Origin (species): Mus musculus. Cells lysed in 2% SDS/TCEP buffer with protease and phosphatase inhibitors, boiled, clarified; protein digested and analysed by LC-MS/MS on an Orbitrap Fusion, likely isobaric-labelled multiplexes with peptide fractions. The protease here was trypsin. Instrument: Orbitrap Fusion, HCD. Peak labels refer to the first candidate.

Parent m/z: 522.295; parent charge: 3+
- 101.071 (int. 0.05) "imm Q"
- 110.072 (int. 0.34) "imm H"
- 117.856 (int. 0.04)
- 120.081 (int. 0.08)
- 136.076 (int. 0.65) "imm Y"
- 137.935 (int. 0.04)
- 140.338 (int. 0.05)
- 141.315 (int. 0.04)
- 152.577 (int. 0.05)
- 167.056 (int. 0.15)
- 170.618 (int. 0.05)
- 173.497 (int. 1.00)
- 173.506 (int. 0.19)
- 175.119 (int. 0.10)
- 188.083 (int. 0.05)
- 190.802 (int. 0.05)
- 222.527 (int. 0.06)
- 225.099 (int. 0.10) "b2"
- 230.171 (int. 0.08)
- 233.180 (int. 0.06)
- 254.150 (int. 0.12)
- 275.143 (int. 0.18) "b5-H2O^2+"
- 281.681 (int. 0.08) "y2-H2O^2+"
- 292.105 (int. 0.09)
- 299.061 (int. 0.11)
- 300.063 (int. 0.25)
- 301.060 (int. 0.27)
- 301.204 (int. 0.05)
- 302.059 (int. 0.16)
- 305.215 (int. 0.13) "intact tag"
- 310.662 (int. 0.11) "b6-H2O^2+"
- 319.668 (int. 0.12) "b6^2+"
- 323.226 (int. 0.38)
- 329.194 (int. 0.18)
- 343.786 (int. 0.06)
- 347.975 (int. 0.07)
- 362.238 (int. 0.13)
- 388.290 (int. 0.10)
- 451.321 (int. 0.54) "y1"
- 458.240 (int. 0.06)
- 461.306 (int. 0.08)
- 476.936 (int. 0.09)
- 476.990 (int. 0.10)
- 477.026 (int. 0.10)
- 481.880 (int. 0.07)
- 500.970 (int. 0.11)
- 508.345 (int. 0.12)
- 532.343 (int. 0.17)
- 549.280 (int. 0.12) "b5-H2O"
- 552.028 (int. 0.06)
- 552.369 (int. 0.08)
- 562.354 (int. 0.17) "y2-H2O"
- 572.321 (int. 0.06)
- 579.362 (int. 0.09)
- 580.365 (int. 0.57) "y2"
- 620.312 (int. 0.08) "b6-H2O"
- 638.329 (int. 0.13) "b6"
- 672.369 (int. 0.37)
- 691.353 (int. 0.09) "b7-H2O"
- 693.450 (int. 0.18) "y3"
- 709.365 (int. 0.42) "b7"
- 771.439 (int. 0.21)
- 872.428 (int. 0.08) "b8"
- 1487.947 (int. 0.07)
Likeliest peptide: HSLQTAAYLEK[+304.2071], 99%
Formula: C64[13C]7H114N16[15N]2O21
Species: Mus musculus
Measured neutral mass: 1563.863 Da
Stretches of unproven order: H1-S2, L3-A6